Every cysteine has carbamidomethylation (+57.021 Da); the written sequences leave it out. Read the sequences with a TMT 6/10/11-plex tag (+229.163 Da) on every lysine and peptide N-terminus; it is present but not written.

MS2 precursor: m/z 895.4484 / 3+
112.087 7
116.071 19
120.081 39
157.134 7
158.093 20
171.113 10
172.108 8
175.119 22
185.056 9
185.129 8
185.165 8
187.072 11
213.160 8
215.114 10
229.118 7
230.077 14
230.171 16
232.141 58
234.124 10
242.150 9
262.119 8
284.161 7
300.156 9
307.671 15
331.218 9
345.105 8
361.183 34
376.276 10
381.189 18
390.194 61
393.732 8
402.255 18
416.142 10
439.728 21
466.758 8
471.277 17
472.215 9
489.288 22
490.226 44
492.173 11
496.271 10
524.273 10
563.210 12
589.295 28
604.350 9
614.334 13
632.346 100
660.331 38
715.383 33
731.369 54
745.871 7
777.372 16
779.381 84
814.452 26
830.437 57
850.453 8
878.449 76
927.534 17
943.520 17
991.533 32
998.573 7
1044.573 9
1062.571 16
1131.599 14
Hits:
1. TASE[+14.0157]M[+15.9949]VLADDNFSTIVAAVEEGR, probable
Elemental formula: C111[13C]4H187N28[15N]O42S; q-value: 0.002
Fragment matches:
175.119,y1
232.141,y2
361.183,y3
490.226,y4
589.295,y5
660.331,y6
731.369,y7
830.437,y8
943.520,y9
1044.573,y10
1131.599,y11
331.218,b1
402.255,b2
489.288,b3
632.346,b4
779.381,b5
878.449,b6
991.533,b7
1062.571,b8
158.093,y1-NH3
215.114,y2-NH3
472.215,y4-H2O
471.277,b3-H2O
614.334,b4-H2O
715.383,b5-CH4SO
814.452,b6-CH4SO
927.534,b7-CH4SO
998.573,b8-CH4SO
604.350,a4
850.453,a6
157.134,internal LA-CO
171.113,internal VA
185.129,internal LA
185.165,internal VL-CO
187.072,internal AD
213.160,internal VL
229.118,internal VE
230.077,internal DN
234.124,internal NF-CO
242.150,internal VAA
262.119,internal NF
300.156,internal LAD
345.105,internal DDN
416.142,internal ADDN
492.173,internal DDNF
112.087,R-NH3 immonium
120.081,F immonium
230.171,cleaved tag

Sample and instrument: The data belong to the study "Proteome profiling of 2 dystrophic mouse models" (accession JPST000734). The sample comes from Mus musculus. Recorded for this sample: strain: C57BL/6 background; material: tibialis anterior muscle; health: mixed: healthy and Duchenne muscular dystrophy models; multiplexed genotypes: wild type, mdx, mdx52 (3 mice each); fraction: IEF fraction 11. Cleaved with trypsin. Instrument: Q Exactive, HCD.